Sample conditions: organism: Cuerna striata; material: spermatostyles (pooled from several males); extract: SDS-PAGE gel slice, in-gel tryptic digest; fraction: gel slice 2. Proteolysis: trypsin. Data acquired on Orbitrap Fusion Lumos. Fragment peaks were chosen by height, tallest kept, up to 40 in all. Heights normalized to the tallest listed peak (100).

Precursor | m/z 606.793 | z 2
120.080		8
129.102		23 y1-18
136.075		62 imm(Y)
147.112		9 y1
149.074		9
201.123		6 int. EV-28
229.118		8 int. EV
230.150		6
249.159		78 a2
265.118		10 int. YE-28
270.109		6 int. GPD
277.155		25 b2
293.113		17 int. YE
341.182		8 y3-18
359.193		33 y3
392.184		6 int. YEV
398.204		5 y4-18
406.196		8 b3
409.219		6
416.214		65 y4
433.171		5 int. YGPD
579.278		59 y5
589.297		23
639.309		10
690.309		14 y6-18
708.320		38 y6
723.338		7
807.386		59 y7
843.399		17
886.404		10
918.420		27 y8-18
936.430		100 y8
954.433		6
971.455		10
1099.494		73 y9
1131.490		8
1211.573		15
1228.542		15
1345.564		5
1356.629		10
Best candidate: IYEVEYGPDK (firm, 99%)
Modifications: none | Matched intensity: 82% | Backbone bonds with an ion: 8 of 9 | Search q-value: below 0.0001 | Measured neutral mass: 1211.571 Da
Probable second peptide in the scan: MC(cam)ATKPC(cam)QGFTESFR, charge 3, m/z 607.27; its peaks: y3 409.22, y5 639.31, y7 843.40, y8 971.46, y9 1131.49, y10 1228.54, y11 1356.63